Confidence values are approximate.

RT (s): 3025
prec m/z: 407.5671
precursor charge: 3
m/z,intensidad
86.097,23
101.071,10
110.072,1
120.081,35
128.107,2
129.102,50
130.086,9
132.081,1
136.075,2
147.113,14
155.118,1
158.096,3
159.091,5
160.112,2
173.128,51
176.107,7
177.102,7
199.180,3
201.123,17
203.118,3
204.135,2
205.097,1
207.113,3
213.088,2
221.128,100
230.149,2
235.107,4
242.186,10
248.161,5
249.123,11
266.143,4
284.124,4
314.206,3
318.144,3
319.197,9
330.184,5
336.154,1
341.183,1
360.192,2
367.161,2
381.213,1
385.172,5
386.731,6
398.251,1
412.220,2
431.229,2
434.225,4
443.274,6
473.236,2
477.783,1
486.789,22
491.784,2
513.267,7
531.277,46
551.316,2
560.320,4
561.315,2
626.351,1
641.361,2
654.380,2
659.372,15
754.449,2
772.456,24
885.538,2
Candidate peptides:
* TFSIIKPDATK	tentative, 50%
* TFSILKPDATK	tentative, 50%
Fragment matches for the first candidate: [(86.097, "imm(L/I)"), (120.081, "imm(F)"), (129.102, "y1-18"), (130.086, "y1-17"), (147.113, "y1"), (173.128, "int(SI-28)"), (201.123, "int(SI)"), (207.113, "int(FS-28)"), (213.088, "int(PD)"), (221.128, "a2"), (230.149, "y2-18"), (235.107, "int(FS)"), (242.186, "int(IK)"), (248.161, "y2"), (249.123, "b2"), (266.143, "y5^2+"), (284.124, "int(PDA)"), (314.206, "int(SII)"), (318.144, "b3-18"), (319.197, "y3"), (336.154, "b3"), (341.183, "int(KPD)"), (385.172, "int(PDAT)"), (386.731, "y7^2+"), (412.220, "int(KPDA)"), (431.229, "b4-18"), (434.225, "y4"), (443.274, "y8^2+"), (477.783, "y9-18^2+"), (486.789, "y9^2+"), (513.267, "y5-18"), (531.277, "y5"), (551.316, "y10-18^2+"), (560.320, "y10^2+"), (641.361, "y6-18"), (659.372, "y6"), (754.449, "y7-18"), (772.456, "y7"), (885.538, "y8")]

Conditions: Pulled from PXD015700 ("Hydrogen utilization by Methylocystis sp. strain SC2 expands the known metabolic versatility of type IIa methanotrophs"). Source species: Methylocystis hydrogenophila. Experimental condition: strain: SC2; material: cells. Digestion of the proteins employed trypsin. Measured on Q Exactive.